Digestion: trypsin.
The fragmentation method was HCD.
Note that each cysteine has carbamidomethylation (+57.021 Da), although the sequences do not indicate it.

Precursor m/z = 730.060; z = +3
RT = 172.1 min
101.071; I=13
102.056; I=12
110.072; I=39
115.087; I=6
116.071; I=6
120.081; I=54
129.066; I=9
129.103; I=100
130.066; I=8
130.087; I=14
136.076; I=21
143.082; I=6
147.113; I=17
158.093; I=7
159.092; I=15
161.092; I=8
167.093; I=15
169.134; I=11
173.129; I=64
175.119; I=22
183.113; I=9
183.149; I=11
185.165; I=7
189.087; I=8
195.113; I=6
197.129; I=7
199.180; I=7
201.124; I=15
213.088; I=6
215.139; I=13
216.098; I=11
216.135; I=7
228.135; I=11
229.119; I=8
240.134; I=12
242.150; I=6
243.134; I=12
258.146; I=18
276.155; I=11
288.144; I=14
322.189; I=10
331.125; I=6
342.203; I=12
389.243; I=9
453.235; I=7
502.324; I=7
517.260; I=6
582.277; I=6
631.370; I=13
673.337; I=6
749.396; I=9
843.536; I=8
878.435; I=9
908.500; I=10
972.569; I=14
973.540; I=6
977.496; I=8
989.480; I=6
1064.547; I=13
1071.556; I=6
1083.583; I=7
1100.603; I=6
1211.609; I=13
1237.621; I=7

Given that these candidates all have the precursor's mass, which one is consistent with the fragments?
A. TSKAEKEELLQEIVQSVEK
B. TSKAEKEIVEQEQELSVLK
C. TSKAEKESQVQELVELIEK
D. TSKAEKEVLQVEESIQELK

Candidate C: TSKAEKESQVQELVELIEK. b and y ions that find a matching peak: 5 for A, 4 for B, 12 for C and 5 for D.

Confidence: 0.99
Peak identities:
147.11 y1
276.16 y2
389.24 y3
502.32 y4
631.37 y5
972.57 y8
1100.60 y9
189.09 b2
159.09 b3²⁺
517.26 b5
989.48 b9
673.34 b12²⁺
129.10 y1-H2O
130.09 y1-NH3
258.15 y2-H2O
130.07 y2-NH3²⁺
1083.58 y9-NH3
161.09 a2
342.20 ELV internal
101.07 immonium Q
102.06 immonium E